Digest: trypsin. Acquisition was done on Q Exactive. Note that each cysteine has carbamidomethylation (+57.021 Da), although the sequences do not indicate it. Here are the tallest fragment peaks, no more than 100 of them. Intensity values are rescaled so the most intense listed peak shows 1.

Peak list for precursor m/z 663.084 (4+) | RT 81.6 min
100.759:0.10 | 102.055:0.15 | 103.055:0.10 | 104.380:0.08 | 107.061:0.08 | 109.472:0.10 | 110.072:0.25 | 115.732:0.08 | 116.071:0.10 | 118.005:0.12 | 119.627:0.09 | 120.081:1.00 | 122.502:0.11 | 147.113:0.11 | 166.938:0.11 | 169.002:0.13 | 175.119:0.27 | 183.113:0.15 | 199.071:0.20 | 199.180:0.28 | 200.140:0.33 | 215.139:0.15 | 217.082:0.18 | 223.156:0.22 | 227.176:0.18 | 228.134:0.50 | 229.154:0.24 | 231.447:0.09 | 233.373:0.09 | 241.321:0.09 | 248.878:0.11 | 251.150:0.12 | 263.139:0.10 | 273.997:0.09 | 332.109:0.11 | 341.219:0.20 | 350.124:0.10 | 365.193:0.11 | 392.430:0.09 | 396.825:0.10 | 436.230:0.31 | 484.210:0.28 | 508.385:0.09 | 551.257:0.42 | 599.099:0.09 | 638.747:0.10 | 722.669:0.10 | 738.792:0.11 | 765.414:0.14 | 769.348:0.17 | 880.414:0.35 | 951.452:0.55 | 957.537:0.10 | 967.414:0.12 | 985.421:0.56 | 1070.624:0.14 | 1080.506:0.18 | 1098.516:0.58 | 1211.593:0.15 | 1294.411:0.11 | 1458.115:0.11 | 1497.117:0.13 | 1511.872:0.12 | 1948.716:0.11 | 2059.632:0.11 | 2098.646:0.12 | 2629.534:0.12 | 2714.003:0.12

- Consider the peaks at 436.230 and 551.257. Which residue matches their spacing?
  The interval measures 115.027 and matches aspartate (D), residue mass 115.027.

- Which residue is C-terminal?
  Arginine, i.e. R.

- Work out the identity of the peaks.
  175.12 is y1, 436.23 is y3, 551.26 is y4, 880.41 is y7, 951.45 is y8, 251.15 is b2, 365.19 is b3, 769.35 is b7, 985.42 is b9, 1098.52 is b10, 1211.59 is b11, 967.41 is b9-H2O, 484.21 is b9-H2O 2+, 1080.51 is b10-H2O, 223.16 is a2, 199.07 is int. SE-H2O, 199.18 is int. IL-CO, 200.14 is int. IN-CO, 217.08 is int. SE, 227.18 is int. IL, 228.13 is int. IN, 332.11 is int. DSE, 341.22 is int. LLN, 102.06 is immonium E, 110.07 is immonium H, 120.08 is immonium F

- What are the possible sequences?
  HINTTSDSEILLNIFASELDNFR (prob. 0.99)

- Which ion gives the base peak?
  mz=120.081; ion=immonium F; description=the immonium ion of phenylalanine

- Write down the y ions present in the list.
  y1, y3, y4, y7 and y8.